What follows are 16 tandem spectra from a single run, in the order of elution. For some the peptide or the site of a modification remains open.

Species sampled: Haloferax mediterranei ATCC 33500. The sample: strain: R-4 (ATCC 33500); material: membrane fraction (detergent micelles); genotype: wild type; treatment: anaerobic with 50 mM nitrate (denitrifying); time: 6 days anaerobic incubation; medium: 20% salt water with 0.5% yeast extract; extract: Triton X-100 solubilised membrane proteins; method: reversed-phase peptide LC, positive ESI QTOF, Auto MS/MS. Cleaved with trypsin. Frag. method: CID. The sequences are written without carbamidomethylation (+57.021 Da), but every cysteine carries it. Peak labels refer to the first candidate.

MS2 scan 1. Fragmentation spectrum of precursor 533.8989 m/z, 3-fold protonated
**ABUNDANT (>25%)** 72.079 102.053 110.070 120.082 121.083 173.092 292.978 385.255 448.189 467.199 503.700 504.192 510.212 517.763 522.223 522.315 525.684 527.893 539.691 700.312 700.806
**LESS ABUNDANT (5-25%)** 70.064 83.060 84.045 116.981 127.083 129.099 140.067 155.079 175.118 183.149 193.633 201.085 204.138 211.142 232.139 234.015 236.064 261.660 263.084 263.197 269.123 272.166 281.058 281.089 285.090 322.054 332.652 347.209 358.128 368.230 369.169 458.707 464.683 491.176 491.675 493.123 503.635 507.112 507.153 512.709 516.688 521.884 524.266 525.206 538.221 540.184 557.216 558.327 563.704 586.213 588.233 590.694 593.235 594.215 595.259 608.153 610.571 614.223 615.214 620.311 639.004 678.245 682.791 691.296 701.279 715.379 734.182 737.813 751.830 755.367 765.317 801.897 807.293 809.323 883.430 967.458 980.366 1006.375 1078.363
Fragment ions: y1 = 175.118; y3 = 385.255; y4 = 522.315; y4^2 = 261.660; y7^2 = 448.189; y8^2 = 512.709; y11^3 = 467.199; y12^3 = 510.212; b2 = 201.085; b9 = 1078.363; y3-17 = 368.230; y8-18^2 = 503.700; y8-17^2 = 504.192; y11-18^2 = 691.296; a2 = 173.092; p-18^3 = 527.893; Imm-P = 70.064; Imm-V = 72.079; Imm-E-18 = 84.045; Imm-E = 102.053; Imm-H = 110.070; Imm-F = 120.082
Proposed sequence: AEFVEEYGDHPIR + a calcium ion in place of two protons (+37.947 Da) (site open)
Conf.: 0.90
From protein: Uncharacterized protein (HFX_2807, I3R8C0)

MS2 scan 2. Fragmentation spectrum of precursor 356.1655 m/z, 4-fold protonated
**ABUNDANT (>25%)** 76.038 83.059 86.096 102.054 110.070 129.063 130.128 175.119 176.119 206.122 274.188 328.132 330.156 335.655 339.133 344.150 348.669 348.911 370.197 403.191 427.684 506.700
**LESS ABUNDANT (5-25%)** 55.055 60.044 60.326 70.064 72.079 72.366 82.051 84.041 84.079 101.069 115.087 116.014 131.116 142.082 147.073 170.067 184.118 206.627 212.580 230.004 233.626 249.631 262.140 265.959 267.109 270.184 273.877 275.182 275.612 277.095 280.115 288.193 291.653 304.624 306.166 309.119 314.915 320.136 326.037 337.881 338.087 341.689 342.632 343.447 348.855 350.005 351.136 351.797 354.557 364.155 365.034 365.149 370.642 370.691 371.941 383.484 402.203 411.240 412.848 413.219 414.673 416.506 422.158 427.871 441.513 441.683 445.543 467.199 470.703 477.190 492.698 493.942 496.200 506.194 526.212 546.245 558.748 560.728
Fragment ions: y1 = 175.119; y2 = 274.188; y3 = 411.240; y5^2 = 306.166; y6^2 = 341.689; y7^2 = 370.197; y12^3 = 445.543; y4-17^2 = 262.140; y10-18^2 = 558.748; a1 = 60.044; Imm-V = 72.079; Imm-L/I = 86.096; Imm-E = 102.054; Imm-H = 110.070
Proposed sequence: SSLDIEGAAEHVR, carrying a potassium ion in place of a proton (+37.956 Da) at an undetermined site
Conf.: 0.40

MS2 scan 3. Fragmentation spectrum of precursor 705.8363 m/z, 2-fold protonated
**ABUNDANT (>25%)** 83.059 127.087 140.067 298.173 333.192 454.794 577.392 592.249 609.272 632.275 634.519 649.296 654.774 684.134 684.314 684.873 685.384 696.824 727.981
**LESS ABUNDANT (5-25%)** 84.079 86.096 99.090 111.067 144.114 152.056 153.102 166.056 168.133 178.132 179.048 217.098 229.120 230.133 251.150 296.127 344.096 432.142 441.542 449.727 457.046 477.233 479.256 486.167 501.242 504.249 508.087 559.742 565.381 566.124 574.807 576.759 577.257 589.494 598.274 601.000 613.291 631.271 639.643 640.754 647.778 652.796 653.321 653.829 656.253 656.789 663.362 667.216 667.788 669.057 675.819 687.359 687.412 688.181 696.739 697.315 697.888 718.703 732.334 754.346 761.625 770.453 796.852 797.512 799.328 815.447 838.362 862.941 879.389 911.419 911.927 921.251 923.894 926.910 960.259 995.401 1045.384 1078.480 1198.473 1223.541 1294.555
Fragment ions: -
Proposed sequence: unidentified

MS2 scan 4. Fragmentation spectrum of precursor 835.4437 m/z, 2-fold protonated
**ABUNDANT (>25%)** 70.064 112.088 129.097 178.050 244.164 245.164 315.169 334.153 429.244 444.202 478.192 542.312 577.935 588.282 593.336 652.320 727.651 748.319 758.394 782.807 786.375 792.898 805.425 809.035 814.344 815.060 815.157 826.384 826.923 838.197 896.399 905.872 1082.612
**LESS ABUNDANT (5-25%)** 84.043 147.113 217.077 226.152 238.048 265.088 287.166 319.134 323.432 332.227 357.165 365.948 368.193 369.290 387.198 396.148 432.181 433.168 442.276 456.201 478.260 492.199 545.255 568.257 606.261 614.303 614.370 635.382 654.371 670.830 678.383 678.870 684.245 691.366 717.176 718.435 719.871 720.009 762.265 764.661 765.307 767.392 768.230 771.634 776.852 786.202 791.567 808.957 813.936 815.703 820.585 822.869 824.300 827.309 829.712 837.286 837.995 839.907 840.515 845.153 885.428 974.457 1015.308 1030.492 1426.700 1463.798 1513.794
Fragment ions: -
Proposed sequence: not identified

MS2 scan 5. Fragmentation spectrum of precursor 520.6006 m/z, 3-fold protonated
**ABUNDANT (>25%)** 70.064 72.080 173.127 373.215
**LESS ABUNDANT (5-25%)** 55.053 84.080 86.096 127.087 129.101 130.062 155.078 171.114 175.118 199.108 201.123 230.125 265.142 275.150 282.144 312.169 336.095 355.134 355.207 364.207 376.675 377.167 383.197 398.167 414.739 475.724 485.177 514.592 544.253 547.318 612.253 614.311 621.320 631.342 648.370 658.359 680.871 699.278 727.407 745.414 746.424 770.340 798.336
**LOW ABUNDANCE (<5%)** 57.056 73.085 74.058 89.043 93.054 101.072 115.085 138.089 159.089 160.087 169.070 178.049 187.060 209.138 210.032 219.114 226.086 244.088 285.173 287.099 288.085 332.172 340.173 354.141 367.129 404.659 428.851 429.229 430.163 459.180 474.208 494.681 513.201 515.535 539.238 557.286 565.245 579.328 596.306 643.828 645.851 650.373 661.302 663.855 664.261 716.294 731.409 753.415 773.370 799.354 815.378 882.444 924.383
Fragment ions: y1 = 175.118; y5 = 547.318; y6 = 648.370; y7 = 745.414; y7^2 = 373.215; b3 = 429.229; b4 = 544.253; b6 = 716.294; b7 = 815.378; y6-17 = 631.342; y7-18 = 727.407; y7-18^2 = 364.207; y11-18^2 = 557.286; y12-18^2 = 621.320; b6-17 = 699.278; b7-17 = 798.336; p-18^3 = 514.592; DDG internal = 288.085; Imm-P = 70.064; Imm-V = 72.080; Imm-K-17 = 84.080; Imm-L/I = 86.096
Proposed sequence: (carb)-AWKDDGVPTTTGIR
Conf.: 0.50
Other candidates: AWK(carb)DDGVPTTTGIR (prob. 0.35)
Too few site-determining ions to place the modification firmly.
From protein: Membrane protein (aniA, I3R6M2)

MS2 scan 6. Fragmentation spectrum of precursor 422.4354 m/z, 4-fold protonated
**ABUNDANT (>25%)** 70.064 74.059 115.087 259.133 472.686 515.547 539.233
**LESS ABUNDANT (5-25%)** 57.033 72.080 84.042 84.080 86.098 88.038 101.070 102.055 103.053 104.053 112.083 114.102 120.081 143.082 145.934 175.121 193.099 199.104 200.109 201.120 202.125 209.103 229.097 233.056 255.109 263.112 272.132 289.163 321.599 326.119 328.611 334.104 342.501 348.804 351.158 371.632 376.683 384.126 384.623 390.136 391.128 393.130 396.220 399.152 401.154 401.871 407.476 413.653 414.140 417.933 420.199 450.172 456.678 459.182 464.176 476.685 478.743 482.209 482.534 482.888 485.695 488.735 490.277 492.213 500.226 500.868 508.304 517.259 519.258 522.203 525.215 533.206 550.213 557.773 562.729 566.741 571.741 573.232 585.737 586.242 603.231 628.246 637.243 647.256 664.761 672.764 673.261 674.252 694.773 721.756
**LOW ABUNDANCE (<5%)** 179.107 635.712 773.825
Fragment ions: y1 = 175.121; y2 = 289.163; y3 = 420.199; y4 = 517.259; y4^2 = 259.133; y8^2 = 522.203; y10^2 = 637.243; y11^2 = 672.764; b2 = 143.082; y2-17 = 272.132; y4-17 = 500.226; y10-18^2 = 628.246; b5-18 = 396.220; a2 = 115.087; p-18^4 = 417.933; Imm-P = 70.064; Imm-V = 72.080; Imm-T = 74.059; Imm-E = 102.055; Imm-M = 104.053; Imm-F = 120.081; y11^2 isotope = 673.261
Proposed sequence: AATVAETDFPEPMNR + a potassium ion in place of a proton (+37.956 Da) (site open)
Conf.: 0.90
From protein: (2Fe-2S)-binding protein (fdx, I3R5R2)

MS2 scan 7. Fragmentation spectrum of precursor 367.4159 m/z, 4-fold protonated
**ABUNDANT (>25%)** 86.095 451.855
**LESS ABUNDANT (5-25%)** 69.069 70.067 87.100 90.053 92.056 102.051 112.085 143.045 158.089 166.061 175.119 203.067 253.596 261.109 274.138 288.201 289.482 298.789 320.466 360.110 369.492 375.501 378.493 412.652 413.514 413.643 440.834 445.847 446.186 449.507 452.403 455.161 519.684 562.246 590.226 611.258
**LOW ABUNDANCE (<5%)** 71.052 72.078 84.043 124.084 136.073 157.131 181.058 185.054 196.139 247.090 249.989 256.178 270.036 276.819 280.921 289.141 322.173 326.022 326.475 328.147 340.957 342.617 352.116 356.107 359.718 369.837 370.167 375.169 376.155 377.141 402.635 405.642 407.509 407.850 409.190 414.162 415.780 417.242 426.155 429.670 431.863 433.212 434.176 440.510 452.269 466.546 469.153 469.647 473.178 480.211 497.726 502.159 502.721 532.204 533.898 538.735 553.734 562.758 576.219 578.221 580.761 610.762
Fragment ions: y1 = 175.119; y2 = 288.201; y3 = 417.242; y5^2 = 322.173; y8^2 = 497.726; y9^2 = 562.246; b4 = 473.178; y1-17 = 158.089; y9-17^2 = 553.734; y10-18^2 = 610.762; y10-17^2 = 611.258; Imm-P = 70.067; Imm-E-18 = 84.043; Imm-L/I = 86.095; Imm-R-17 = 112.085; Imm-L/I isotope = 87.100
Proposed sequence: IDDEEALPEELR + a potassium ion in place of a proton (+37.956 Da) (site open)
Conf.: 0.30

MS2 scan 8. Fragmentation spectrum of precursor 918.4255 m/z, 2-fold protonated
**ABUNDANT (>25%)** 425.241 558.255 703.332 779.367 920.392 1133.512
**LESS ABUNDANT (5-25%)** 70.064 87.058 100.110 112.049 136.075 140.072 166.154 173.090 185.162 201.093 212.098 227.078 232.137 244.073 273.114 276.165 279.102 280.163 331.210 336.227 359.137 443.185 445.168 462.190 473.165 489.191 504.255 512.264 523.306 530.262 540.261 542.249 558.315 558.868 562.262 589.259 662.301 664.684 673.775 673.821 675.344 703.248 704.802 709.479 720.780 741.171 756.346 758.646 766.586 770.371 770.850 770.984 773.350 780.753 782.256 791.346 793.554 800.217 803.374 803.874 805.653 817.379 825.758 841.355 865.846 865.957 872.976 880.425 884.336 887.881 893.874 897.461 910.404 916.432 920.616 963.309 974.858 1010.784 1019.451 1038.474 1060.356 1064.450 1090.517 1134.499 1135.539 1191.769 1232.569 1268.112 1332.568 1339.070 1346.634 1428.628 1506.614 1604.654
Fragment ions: y2 = 232.137; y3 = 331.210; y6 = 662.301; y7 = 791.346; y8 = 920.392; y9 = 1019.451; y10 = 1133.512; y11 = 1232.569; y14^2 = 779.367; b2 = 279.102; b6 = 703.332; b7 = 817.379; b8 = 916.432; y7-18 = 773.350; y10-18^2 = 558.255; y14-18^2 = 770.371; y14-17^2 = 770.850; b4-18 = 473.165; Imm-P = 70.064; Imm-Y = 136.075
Proposed sequence: YDPS(fo)LVNVEETDDVGR
Conf.: 0.85
Calculated mass: 1834.8221 Da
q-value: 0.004
From protein: ABC transporter substrate-binding protein (dppA, I3R0P6)
Stretches of unproven order: Y1-D2, P3-L5, T11-D13, G15-R16

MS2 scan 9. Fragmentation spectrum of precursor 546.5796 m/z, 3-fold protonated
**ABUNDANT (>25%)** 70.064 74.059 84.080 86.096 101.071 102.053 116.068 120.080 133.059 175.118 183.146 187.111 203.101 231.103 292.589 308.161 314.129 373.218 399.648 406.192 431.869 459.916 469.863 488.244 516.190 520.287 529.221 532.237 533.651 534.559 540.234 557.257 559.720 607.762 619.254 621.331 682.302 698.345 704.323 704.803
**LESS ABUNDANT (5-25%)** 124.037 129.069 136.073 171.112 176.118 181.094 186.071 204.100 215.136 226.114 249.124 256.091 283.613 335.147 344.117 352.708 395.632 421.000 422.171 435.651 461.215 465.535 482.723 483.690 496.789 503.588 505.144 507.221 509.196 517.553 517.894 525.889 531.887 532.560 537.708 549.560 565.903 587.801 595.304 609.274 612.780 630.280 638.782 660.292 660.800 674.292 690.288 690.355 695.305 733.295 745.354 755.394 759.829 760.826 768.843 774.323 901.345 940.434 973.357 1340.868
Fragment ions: -
Proposed sequence: unknown

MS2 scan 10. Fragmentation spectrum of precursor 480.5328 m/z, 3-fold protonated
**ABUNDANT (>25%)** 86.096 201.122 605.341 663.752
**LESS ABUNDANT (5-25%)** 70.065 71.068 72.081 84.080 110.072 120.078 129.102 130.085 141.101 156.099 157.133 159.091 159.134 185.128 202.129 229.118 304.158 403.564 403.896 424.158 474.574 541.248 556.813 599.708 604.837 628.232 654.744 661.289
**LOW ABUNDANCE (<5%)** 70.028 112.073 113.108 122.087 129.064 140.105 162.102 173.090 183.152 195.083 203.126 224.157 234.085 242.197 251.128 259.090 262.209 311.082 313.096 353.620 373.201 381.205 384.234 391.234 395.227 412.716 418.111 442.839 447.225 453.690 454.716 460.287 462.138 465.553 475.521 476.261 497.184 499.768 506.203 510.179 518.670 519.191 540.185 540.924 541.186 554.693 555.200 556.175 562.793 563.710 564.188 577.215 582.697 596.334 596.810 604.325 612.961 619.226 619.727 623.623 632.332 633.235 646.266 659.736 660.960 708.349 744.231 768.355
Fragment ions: -
Proposed sequence: no peptide assigned

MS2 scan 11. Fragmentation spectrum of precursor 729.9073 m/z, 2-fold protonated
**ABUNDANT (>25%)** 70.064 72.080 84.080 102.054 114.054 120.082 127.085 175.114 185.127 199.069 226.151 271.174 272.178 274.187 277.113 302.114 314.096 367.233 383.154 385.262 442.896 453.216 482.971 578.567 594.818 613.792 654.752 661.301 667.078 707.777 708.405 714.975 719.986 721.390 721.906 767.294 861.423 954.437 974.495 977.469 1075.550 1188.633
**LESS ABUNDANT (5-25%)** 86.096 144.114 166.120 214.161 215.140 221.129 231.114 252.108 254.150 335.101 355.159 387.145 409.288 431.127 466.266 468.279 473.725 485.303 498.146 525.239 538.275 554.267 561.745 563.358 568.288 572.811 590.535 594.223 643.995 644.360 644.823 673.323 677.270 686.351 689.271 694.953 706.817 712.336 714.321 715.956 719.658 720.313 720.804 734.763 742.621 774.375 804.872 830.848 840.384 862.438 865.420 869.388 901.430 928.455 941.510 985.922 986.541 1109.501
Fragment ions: y1 = 175.114; y5 = 661.301; y6 = 774.375; y7 = 861.423; y8 = 974.495; y9 = 1075.550; y9^2 = 538.275; y10 = 1188.633; y10^2 = 594.818; y11^2 = 644.360; b2 = 271.174; b4 = 485.303; b2-17 = 254.150; b3-17 = 367.233; b4-17 = 468.279; a1 = 144.114; p-17^2 = 721.390; Imm-V = 72.080; Imm-L/I = 86.096; Imm-F = 120.082
Proposed sequence: K(carb)VLTLSLSFDHR
Conf.: 0.90
Calculated mass: 1457.7991 Da
From protein: 2-oxo acid dehydrogenase subunit E2 (pdhC, I3R8Q8)
Stretches of unproven order: S8-H11

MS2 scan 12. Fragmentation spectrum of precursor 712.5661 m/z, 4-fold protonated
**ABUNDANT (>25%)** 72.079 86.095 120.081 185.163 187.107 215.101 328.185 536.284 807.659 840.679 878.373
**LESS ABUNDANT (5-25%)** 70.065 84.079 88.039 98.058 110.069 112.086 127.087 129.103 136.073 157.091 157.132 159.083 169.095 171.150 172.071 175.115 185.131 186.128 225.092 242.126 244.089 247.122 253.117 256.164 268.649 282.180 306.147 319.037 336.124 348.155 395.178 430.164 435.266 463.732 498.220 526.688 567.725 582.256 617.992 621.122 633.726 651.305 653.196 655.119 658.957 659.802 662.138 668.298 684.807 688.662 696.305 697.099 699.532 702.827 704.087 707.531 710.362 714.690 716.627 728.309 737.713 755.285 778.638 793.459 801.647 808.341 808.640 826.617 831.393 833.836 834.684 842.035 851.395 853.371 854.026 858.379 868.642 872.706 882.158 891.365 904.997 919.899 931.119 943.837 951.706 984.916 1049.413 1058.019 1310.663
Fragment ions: y4 = 536.284; y4^2 = 268.649; y5 = 651.305; y7 = 853.371; y12^2 = 755.285; y17^3 = 716.627; y19^3 = 778.638; y20^3 = 807.659; y21^3 = 840.679; y22^3 = 878.373; b2 = 215.101; b3 = 328.185; a1 = 88.039; a2 = 187.107; Imm-P = 70.065; Imm-V = 72.079; Imm-L/I = 86.095; Imm-H = 110.069; Imm-R-17 = 112.086; Imm-F = 120.081; Imm-Y = 136.073
Proposed sequence: DVLVSADWVESHLDDFQSDDPTYR with a potassium ion in place of a proton (+37.956 Da); the site is not settled
Conf.: 0.40

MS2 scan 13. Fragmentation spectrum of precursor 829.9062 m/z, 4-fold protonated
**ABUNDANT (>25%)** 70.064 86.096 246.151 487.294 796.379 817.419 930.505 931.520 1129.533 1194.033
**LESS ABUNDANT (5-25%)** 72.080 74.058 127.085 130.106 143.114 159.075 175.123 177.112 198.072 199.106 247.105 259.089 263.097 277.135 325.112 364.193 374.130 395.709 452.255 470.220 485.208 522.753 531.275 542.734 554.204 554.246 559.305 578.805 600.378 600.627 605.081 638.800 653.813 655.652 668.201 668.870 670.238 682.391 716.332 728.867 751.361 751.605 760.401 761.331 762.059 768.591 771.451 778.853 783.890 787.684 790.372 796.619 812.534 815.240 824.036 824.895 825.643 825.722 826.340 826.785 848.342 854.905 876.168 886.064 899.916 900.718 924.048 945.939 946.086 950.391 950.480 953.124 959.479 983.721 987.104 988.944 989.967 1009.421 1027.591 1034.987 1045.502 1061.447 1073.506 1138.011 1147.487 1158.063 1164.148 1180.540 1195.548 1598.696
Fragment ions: y4 = 487.294; y5 = 600.378; y16^2 = 988.944; y17^2 = 1045.502; y20^3 = 796.379; b6 = 760.401; b7 = 817.419; b8 = 930.505; b10^2 = 578.805; b19^2 = 1129.533; b2-17^2 = 127.085; p-17^4 = 825.643; Imm-P = 70.064; Imm-L/I = 86.096
Proposed sequence: IRDFLDGLPEALEEYHDMITS(fo)NEILQAR
Conf.: 0.30
Other candidates: IRDFLDGLPEALEEYHDMIT(fo)SNEILQAR (prob. 0.05)
Too few site-determining ions to place the modification firmly.

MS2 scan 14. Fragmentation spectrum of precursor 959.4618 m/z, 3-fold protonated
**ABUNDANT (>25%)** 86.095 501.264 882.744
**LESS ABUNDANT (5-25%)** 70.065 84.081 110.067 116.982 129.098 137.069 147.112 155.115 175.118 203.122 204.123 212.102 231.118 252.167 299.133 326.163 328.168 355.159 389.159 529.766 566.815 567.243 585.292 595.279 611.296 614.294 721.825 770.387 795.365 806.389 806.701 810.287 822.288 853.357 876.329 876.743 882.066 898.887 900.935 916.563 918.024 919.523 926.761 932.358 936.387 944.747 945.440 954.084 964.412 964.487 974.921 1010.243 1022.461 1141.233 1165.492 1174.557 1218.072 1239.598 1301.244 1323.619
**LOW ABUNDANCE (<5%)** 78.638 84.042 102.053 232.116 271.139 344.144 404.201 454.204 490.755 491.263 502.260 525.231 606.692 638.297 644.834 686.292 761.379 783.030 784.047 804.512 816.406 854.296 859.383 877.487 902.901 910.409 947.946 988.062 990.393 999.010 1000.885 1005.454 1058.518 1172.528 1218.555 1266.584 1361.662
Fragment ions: y1 = 147.112; y5 = 501.264; y8 = 816.406; y9 = 945.440; y10 = 1058.518; y10^2 = 529.766; y21^2 = 1174.557; y22^2 = 1218.072; y24^2 = 1323.619; y24^3 = 882.744; b2 = 231.118; b3 = 328.168; y23-17^2 = 1266.584; a2 = 203.122; PNS internal = 299.133; DLD internal = 344.144; PEGA internal = 355.159; Imm-P = 70.065; Imm-K-17 = 84.081; Imm-L/I = 86.095
Proposed sequence: VMPNSPELDLDDLEDLLEDSLPEGAK and a sodium ion in place of a proton (+21.982 Da), position not fixed by the fragments
Conf.: 0.40

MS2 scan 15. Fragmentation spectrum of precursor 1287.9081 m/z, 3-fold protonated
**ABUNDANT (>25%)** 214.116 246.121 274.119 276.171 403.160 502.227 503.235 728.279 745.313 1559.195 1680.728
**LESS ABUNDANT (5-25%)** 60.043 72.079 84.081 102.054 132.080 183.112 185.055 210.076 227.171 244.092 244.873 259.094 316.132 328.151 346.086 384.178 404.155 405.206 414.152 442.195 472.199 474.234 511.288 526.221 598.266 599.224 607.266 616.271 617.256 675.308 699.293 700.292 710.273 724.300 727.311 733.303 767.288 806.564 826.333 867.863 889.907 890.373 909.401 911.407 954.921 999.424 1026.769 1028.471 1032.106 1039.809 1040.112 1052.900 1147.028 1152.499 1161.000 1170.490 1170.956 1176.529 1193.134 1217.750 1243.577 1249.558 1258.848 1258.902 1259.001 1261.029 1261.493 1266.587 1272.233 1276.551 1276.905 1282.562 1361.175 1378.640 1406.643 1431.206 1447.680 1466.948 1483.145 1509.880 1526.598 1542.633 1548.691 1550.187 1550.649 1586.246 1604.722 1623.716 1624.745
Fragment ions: y2 = 276.171; y3 = 405.206; y5 = 607.266; y8 = 909.401; y10 = 1170.490; y13 = 1542.633; y18^2 = 1028.471; y22^2 = 1249.558; y27^2 = 1559.195; y28^2 = 1623.716; y29^2 = 1680.728; b2 = 274.119; b3 = 403.160; b4 = 502.227; b5 = 616.271; b6 = 745.313; y10-18 = 1152.499; y27-18^2 = 1550.187; b5-18 = 598.266; b6-18 = 727.311; b6-17 = 728.279; a2 = 246.121; a4 = 474.234; NE internal = 244.092; EVNE internal = 472.199; Imm-S = 60.043; Imm-V = 72.079; Imm-E = 102.054
Proposed sequence: SWEVNEPEELETVLETLEGIQDEFNSSQSDETR with a sodium ion in place of a proton (+21.982 Da); the site is not settled
Conf.: 0.40

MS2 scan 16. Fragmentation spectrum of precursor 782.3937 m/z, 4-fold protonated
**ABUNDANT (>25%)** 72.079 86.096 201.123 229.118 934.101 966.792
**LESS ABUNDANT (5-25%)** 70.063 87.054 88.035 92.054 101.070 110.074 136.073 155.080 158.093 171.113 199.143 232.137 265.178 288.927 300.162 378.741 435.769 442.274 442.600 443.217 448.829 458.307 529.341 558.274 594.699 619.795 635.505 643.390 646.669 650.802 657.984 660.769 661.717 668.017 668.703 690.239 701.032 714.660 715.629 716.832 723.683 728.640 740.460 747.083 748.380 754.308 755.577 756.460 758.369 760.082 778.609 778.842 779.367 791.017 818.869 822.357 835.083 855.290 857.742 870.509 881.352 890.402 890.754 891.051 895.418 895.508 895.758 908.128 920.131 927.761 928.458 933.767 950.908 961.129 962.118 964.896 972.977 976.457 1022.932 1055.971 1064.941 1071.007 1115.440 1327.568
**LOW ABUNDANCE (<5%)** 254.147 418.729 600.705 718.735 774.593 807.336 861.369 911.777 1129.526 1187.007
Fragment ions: y2 = 232.137; y4 = 458.307; y5 = 529.341; y5^2 = 265.178; y6 = 643.390; y7 = 756.460; y7^2 = 378.741; y8 = 870.509; y8^2 = 435.769; y24^3 = 857.742; y26^3 = 933.767; y27^3 = 966.792; b2 = 229.118; b4 = 443.217; y1-17 = 158.093; b15-18^2 = 778.842; b19-18^2 = 1055.971; a2 = 201.123; GL internal = 171.113; Imm-V = 72.079; Imm-L/I = 86.096; Imm-N = 87.054; Imm-H = 110.074; Imm-Y = 136.073; y26^3 isotope = 934.101
Proposed sequence: DIVDIAEM(ox)VHDAGGLLYYDGANLNALLGR + a sodium ion in place of a proton (+21.982 Da) (site open)
Conf.: 0.40